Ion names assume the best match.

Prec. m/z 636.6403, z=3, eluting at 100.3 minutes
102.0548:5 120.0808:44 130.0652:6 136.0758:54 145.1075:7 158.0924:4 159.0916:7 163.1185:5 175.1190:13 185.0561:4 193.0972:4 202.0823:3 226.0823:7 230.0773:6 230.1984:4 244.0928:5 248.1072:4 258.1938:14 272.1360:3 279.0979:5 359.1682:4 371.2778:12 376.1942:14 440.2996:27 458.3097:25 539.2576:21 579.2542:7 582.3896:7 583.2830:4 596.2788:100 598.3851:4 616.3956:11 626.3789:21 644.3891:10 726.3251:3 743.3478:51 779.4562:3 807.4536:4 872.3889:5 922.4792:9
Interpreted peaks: [(102.0548, "imm. E"), (120.0808, "imm. F"), (136.0758, "imm. Y"), (158.0924, "y1-NH3"), (159.0916, "imm. W"), (175.1190, "y1"), (202.0823, "int(SN)"), (226.0823, "int(NE-H2O)"), (230.0773, "int(DN)"), (230.1984, "a1"), (244.0928, "int(NE)"), (258.1938, "b1"), (272.1360, "y2-NH3"), (279.0979, "int(YD)"), (359.1682, "y3-NH3"), (371.2778, "b2"), (376.1942, "y3"), (440.2996, "b3-H2O"), (458.3097, "b3"), (539.2576, "y4"), (579.2542, "y5-NH3"), (596.2788, "y5"), (616.3956, "a4"), (626.3789, "b4-H2O"), (644.3891, "b4"), (726.3251, "y6-NH3"), (743.3478, "y6"), (779.4562, "a5"), (807.4536, "b5"), (872.3889, "y7"), (922.4792, "b6")]
Proposed peptide: [iTRAQ4plex]-LISWYDNEFGYSNR
Confidence in the match: 99%
PTMs: an iTRAQ 4-plex tag on the N-terminus
Elemental formula: C85[13C]3H122N21[15N]O26
Mass error: +1.0 ppm
Explained intensity: 92%
Protein: Glyceraldehyde-3-phosphate dehydrogenase (GAPDH, P04406)
Protein's organism: Homo sapiens
Precursor neutral mass: 1906.899 Da

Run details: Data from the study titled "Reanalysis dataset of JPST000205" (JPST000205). Biological source: Homo sapiens. Sample details: strain: HCT116; material: cells; health: colorectal cancer; itraq mix: metastatic clone (116, 117) vs non-metastatic parent clone (114, 115). The digesting enzyme was trypsin. Run on LTQ Orbitrap Velos.